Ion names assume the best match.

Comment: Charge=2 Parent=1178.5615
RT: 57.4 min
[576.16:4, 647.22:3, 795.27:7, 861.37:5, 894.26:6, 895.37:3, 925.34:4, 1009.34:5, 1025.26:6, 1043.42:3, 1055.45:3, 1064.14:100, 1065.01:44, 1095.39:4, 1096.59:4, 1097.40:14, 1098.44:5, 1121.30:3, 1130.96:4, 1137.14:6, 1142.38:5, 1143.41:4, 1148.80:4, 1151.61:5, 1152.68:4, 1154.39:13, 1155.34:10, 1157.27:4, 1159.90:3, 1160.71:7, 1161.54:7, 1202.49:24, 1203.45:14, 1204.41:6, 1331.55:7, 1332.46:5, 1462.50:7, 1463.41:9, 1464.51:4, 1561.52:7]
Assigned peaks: {"y6": 576.16, "y7": 647.22, "y9": 861.37, "y12": 1202.49, "y13": 1331.55, "y14": 1462.50, "y15": 1561.52, "y21++": 1064.14, "b8": 795.27, "b9": 894.26, "b10": 1025.26, "b11": 1154.39, "b9 M+1": 895.37, "b11 M+1": 1155.34, "y12 M+1": 1203.45, "y13 M+1": 1332.46}
Possible sequences: {"NDPPSGNIVMEPEDTLAGGSISR": 0.90}
Modifications: none | Calculated mass: 2355.1013 Da | Precursor error: +3.1 ppm | Intensity explained: 58% | Precursor neutral mass: 2355.108 Da | Order taken from the database: N1-D2, P3-I8, P12-D14, T15-L16, G18-R23

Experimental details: The enzyme used for digestion was trypsin. Fragmentation mode: CID. The fragment scans are low resolution (about ±0.5 m/z).